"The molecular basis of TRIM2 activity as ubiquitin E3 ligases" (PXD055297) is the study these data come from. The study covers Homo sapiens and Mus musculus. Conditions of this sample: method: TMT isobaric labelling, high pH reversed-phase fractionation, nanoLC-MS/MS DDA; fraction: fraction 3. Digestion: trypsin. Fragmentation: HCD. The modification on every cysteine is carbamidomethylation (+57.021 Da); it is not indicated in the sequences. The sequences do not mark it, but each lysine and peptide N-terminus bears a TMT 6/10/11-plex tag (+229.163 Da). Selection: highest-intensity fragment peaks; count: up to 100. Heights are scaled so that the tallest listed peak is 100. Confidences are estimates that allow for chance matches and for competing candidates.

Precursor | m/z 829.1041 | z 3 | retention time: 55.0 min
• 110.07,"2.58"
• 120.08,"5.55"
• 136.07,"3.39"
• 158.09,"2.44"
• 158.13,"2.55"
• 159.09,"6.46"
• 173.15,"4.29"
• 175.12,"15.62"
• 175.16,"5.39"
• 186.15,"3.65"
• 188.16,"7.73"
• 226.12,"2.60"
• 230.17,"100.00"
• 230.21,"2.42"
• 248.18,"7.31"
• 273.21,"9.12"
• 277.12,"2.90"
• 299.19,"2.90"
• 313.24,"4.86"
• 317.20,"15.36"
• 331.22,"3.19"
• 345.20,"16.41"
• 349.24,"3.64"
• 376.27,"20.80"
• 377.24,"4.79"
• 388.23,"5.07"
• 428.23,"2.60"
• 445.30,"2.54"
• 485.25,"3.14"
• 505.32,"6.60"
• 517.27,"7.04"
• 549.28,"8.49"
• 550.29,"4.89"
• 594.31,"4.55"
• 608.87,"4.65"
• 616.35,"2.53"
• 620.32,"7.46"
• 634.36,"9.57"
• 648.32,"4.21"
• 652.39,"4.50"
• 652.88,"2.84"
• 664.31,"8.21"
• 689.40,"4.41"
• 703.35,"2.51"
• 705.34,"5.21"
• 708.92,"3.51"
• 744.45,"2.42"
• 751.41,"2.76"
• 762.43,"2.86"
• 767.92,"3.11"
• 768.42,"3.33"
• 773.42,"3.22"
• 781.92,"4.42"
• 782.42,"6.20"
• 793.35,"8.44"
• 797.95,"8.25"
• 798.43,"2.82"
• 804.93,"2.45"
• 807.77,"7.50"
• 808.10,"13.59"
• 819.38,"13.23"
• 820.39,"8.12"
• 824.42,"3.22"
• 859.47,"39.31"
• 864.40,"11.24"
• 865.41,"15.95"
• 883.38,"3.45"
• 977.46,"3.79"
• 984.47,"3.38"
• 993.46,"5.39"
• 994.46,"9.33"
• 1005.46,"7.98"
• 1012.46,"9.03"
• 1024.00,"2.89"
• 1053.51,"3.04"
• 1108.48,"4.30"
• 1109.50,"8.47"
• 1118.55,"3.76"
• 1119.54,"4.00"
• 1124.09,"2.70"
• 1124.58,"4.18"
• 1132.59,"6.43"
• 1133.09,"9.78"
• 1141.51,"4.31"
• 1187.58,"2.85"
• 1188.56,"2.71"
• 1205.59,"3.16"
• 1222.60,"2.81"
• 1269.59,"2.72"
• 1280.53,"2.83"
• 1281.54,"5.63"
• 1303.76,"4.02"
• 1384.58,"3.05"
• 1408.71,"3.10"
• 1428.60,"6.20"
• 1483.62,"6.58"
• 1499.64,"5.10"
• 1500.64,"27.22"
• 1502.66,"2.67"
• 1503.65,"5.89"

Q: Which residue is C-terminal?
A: Lysine [K].

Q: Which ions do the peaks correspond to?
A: {"Imm-Y": 136.07, "Imm-W": 159.09, "whole tag": 230.17, "a(1)": 317.20, "b(1)": 345.20, "y(1)": 376.27, "b(2)-CH4SO": 428.23, "b(3)-CH4SO": 485.25, "y(2)": 505.32, "y(6)^2+": 608.87, "y(3)-H2O": 616.35, "y(3)": 634.36, "y(7)^2+": 652.39, "b(5)-CH4SO": 705.34, "y(8)^2+": 708.92, "parent-CH4SO^3+": 807.77, "parent-CH4SO^3+ isotope": 808.10, "b(6)-CH4SO": 819.38, "y(5)": 859.47, "b(6)": 883.38, "b(7)-CH4SO": 1005.46, "b(8)-CH4SO": 1118.55, "y(7)": 1303.76}

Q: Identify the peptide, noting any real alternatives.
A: DM(ox)GYGNWISKPQEEK, probability 0.99